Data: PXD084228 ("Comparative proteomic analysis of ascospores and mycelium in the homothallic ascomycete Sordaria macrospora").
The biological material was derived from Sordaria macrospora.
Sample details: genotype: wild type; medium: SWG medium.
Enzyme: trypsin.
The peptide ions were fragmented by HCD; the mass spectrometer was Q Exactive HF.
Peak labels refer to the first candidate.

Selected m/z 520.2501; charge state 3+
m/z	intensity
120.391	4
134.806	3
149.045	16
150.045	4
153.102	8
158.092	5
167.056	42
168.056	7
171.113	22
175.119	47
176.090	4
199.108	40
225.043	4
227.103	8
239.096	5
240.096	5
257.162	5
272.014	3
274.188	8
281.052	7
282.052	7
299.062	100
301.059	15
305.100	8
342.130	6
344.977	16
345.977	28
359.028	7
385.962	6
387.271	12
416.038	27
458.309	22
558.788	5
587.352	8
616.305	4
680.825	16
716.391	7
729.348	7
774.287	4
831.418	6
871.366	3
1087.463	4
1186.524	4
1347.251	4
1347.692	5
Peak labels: 175.119 -> y1+; 199.108 -> b2+; 458.309 -> y4+; 171.113 -> a2+; 680.825 -> y11++; 387.271 -> y3+; 587.352 -> y5+; 274.188 -> y2+; 729.348 -> y12++; 716.391 -> y6+; 831.418 -> y7+; 342.130 -> int. PED; 558.788 -> y9++; 257.162 -> y2-NH3+; 158.092 -> y1-NH3+; 616.305 -> y10++
Candidate sequences:
#1 TPEDERDEEALVR (0.99)
Modified residues: none
Calculated monoisotopic mass: 1557.7271 Da
Mass error: +0.9 ppm
Share of listed intensity explained: 38%
Bonds covered: 11 of 12
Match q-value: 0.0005
From protein: DUF6987 domain-containing protein (SMACR_01815, A0A8S9A5T4)
Protein positions: 797-809
Species: Sordaria macrospora
Order not fixed by the main ion series: E5-R6